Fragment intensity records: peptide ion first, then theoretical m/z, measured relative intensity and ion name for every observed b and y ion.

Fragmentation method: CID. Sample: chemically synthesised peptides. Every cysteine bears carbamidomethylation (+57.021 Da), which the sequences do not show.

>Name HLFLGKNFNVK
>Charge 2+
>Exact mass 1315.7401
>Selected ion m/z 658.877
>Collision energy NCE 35
ProductMz  I  label
1179.688  7  y10
1170.642  7  b10
1071.573  7  b9
1066.604  100  y9
957.531  4  b8
919.536  36  y8
810.462  1  b7
806.452  35  y7
749.430  7  y6
696.419  5  b6
621.336  11  y5
590.348  33  y10 2+
585.825  20  b10 2+
568.324  12  b5
536.290  3  b9 2+
533.806  4  y9 2+
511.303  19  b4
507.293  4  y4
479.269  1  b8 2+
460.272  4  y8 2+
398.219  16  b3
375.219  1  y6 2+
360.224  2  y3
311.171  1  y5 2+
251.150  44  b2
246.181  2  y2
$$$$

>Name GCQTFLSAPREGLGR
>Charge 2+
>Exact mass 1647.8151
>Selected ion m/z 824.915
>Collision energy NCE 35
ProductMz  I  label
1474.711  52  b14
1431.770  2  y13
1417.689  9  b13
1304.605  10  b12
1303.712  5  y12
1247.584  100  b11
1202.664  10  y11
1118.541  31  b10
1055.596  22  y10
962.440  2  b9
942.512  31  y9
865.387  12  b8
855.480  24  y8
796.404  59  y14 2+
794.350  37  b7
784.442  68  y7
716.389  70  y13 2+
709.348  18  b13 2+
687.390  18  y6
652.806  32  b12 2+
652.359  32  y12 2+
624.296  11  b11 2+
601.836  44  y11 2+
594.234  17  b5
531.289  45  y5
528.301  17  y10 2+
471.759  13  y9 2+
447.166  15  b4
428.243  10  y8 2+
402.246  82  y4
392.725  3  y7 2+
346.118  11  b3
345.224  8  y3
232.140  1  y2
$$$$

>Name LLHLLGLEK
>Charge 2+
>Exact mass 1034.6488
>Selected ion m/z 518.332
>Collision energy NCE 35
ProductMz  I  label
922.572  1  y8
889.551  4  b8
809.488  19  y7
760.508  2  b7
672.429  20  y6
647.424  1  b6
590.402  5  b5
559.345  13  y5
477.318  5  b4
461.790  10  y8 2+
446.261  8  y4
445.279  1  b8 2+
405.248  100  y7 2+
389.239  1  y3
380.758  1  b7 2+
364.234  12  b3
336.718  1  y6 2+
324.216  1  b6 2+
280.176  1  y5 2+
276.155  1  y2
239.163  1  b4 2+
227.175  2  b2
147.113  1  y1
$$$$

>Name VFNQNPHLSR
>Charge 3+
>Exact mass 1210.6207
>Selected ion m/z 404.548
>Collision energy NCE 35
ProductMz  I  label
950.484  1  b8
851.448  1  y7
723.390  1  y6
700.341  1  b6
609.347  3  y5
603.289  1  b5
556.783  24  y9 2+
519.262  1  b9 2+
512.294  1  y4
489.246  2  b4
483.249  100  y8 2+
426.228  3  y7 2+
419.204  1  b7 2+
375.235  1  y3
362.198  2  y6 2+
361.187  1  b3
305.177  1  y5 2+
262.151  1  y2
256.651  1  y4 2+
247.144  12  b2
188.121  1  y3 2+
175.119  1  y1
$$$$

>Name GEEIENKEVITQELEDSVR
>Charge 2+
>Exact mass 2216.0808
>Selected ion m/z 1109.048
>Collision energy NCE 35
ProductMz  I  label
1901.981  1  y16
1856.876  14  b16
1788.897  4  y15
1741.849  5  b15
1659.855  13  y14
1612.807  5  b14
1545.812  15  y13
1499.722  5  b13
1417.717  68  y12
1370.680  6  b12
1288.674  60  y11
1242.621  7  b11
1189.606  78  y10
1141.573  22  b10
1080.537  2  y18 2+
1076.522  100  y9
1028.490  27  b9
1016.016  28  y17 2+
975.474  21  y8
972.458  1  b17 2+
951.494  24  y16 2+
929.421  28  b8
928.942  3  b16 2+
894.952  9  y15 2+
847.416  24  y7
830.431  21  y14 2+
806.907  1  b14 2+
800.378  6  b7
773.410  3  y13 2+
718.373  22  y6
709.362  1  y12 2+
672.284  5  b6
621.814  1  b11 2+
605.289  10  y5
595.307  1  y10 2+
571.290  1  b10 2+
558.241  4  b5
538.765  1  y9 2+
476.246  12  y4
429.198  2  b4
361.219  18  y3
316.114  1  b3
$$$$

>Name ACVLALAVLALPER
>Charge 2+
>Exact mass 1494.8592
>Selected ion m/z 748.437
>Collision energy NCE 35
ProductMz  I  label
1321.755  2  b13
1264.799  2  y12
1192.712  1  b12
1165.730  2  y11
1095.659  78  b11
1052.646  6  y10
982.575  100  b10
981.609  7  y9
911.538  32  b9
868.525  14  y8
798.454  22  b8
797.488  10  y7
712.918  8  y13 2+
699.386  21  b7
698.420  25  y6
628.349  11  b6
585.336  40  y5
583.369  10  y11 2+
515.265  22  b5
514.298  93  y4
491.308  1  y9 2+
444.228  3  b4
401.214  80  y3
399.248  2  y7 2+
331.143  2  b3
304.162  1  y2
232.075  1  b2
$$$$

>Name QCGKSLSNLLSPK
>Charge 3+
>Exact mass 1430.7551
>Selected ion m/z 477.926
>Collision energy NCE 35
ProductMz  I  label
988.488  1  b9
958.557  1  y9
875.404  1  b8
871.525  1  y8
761.361  1  b7
758.441  17  y7
674.329  2  b6
671.409  20  y6
652.356  9  y12 2+
643.332  8  b12 2+
594.806  5  b11 2+
572.340  100  y11 2+
561.245  2  b5
557.366  21  y5
551.290  3  b10 2+
474.213  1  b4
444.282  65  y4
438.206  4  b8 2+
436.266  5  y8 2+
381.184  3  b7 2+
379.724  7  y7 2+
346.118  47  b3
337.668  2  b6 2+
336.208  5  y6 2+
331.198  38  y3
289.096  5  b2
281.126  1  b5 2+
279.186  4  y5 2+
244.166  17  y2
237.610  1  b4 2+
222.644  2  y4 2+
166.102  1  y3 2+
147.113  4  y1
$$$$